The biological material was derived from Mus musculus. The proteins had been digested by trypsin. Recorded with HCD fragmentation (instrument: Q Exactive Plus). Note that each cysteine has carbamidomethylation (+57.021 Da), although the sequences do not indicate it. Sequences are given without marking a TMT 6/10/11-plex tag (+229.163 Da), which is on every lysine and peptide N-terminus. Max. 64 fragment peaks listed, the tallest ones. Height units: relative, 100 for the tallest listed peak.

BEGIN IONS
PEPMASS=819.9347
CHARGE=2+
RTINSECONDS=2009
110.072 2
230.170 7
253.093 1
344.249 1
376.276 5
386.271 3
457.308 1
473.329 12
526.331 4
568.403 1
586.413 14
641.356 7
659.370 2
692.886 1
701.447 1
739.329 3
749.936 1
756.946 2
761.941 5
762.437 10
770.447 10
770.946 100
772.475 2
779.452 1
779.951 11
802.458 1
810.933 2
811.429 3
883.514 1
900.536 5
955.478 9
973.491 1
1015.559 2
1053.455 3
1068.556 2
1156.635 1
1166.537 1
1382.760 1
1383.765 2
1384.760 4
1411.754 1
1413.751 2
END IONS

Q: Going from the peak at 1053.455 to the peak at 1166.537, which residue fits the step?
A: The residue mass of leucine or isoleucine (L/I) is 113.084, which matches the gap of 113.082.

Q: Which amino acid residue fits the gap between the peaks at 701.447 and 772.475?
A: Observed difference: 71.028. Matching residue: alanine (A). Residue mass: 71.037.

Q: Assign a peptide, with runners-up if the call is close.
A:
* RAS(ph)DQADLPK (confidence 99%)

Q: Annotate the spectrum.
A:
| m/z | ion |
|---|---|
| 230.170 | whole tag |
| 376.276 | y1 |
| 386.271 | b1 |
| 457.308 | b2 |
| 473.329 | y2 |
| 526.331 | b3-H3PO4 |
| 568.403 | y3-H2O |
| 586.413 | y3 |
| 641.356 | b4-H3PO4 |
| 701.447 | y4 |
| 739.329 | b4 |
| 770.946 | parent-H3PO4++ |
| 772.475 | y5 |
| 810.933 | parent-H2O++ |
| 811.429 | parent-NH3++ |
| 883.514 | y6-NH3 |
| 900.536 | y6 |
| 955.478 | b7-H3PO4 |
| 1015.559 | y7 |
| 1053.455 | b7 |
| 1068.556 | b8-H3PO4 |
| 1166.537 | b8 |

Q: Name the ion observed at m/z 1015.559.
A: Ion: y7. m/z: 1015.559. Corresponds to the last 7 residues (DQADLPK), charge 1+.